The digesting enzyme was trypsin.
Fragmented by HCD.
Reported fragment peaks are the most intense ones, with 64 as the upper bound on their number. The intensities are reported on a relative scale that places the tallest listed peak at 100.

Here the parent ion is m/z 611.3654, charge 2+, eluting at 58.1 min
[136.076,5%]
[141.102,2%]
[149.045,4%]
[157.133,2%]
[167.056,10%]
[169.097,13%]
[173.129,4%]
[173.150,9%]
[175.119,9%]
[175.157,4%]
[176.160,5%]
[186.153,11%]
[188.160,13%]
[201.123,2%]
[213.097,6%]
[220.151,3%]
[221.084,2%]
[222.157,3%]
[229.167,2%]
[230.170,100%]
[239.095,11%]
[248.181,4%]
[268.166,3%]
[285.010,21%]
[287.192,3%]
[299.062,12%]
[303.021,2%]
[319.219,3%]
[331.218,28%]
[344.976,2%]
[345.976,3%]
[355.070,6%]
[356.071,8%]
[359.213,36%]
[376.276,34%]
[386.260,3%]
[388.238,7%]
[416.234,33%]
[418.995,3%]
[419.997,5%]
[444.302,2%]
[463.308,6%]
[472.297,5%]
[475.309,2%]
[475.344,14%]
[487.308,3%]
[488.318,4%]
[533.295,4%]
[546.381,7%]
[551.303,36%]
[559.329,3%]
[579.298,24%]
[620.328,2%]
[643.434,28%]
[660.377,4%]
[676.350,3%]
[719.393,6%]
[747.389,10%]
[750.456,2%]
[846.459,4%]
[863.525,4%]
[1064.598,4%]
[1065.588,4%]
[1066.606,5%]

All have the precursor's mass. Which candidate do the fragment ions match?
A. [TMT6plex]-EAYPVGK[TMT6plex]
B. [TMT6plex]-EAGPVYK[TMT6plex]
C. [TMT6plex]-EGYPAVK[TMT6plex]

It's C: [TMT6plex]-EGYPAVK[TMT6plex].

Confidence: 99%
Fragment matches:
  136.076 immonium Y
  141.102 PA-28 internal
  169.097 PA internal
  230.170 tag ion
  268.166 PAV internal
  331.218 a1
  359.213 b1
  376.276 y1
  388.238 a2
  416.234 b2
  475.344 y2
  546.381 y3
  551.303 a3
  579.298 b3
  643.434 y4
  676.350 b4
  719.393 a5
  747.389 b5
  846.459 b6
  863.525 y6